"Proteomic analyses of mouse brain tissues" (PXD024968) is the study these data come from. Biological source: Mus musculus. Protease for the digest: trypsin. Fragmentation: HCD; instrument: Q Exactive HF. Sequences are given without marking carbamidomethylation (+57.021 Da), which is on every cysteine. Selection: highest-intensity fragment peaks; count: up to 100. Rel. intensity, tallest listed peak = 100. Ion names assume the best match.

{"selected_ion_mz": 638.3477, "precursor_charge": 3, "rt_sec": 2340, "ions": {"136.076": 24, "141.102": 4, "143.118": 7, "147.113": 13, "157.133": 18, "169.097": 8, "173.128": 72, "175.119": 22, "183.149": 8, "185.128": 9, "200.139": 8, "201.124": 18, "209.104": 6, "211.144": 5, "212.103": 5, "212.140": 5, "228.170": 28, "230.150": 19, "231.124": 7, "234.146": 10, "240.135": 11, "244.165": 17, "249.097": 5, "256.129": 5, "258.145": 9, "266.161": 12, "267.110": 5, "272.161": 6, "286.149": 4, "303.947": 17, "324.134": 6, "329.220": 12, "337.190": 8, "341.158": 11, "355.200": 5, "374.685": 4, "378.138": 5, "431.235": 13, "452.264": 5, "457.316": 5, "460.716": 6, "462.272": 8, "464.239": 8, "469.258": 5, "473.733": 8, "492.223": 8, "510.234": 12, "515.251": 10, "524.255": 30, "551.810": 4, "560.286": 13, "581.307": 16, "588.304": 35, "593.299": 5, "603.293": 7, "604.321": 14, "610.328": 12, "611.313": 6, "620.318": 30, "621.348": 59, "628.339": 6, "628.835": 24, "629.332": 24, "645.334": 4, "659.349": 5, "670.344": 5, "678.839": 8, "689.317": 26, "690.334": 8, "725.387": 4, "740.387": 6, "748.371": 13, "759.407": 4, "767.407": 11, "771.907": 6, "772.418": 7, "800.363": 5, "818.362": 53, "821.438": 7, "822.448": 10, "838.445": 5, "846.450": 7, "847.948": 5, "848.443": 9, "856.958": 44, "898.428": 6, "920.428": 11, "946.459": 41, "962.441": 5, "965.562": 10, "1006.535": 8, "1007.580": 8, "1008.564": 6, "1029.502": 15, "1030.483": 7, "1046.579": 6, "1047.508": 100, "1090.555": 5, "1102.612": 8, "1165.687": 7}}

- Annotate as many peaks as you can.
  y1+ at 147.113 | a2+ at 173.128 | b2+ at 201.124 | y2+ at 234.146 | a3+ at 244.165 | b3+ at 272.161 | y6++ at 374.685 | y4+ at 464.239 | y5-H2O+ at 593.299 | y5+ at 611.313 | y6+ at 748.371 | b14-NH3++ at 767.407 | y13++ at 771.907 | y14++ at 821.438 | b8-NH3+ at 822.448 | y15-H2O++ at 847.948 | y15-NH3++ at 848.443 | y15++ at 856.958 | b11+ at 1165.687

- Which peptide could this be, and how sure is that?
  SIAVTRPNNLVHFTESK - confident, 99%

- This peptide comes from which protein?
  E3 ubiquitin-protein ligase UBR4 (Ubr4, A2AN08), residues 2577 to 2593.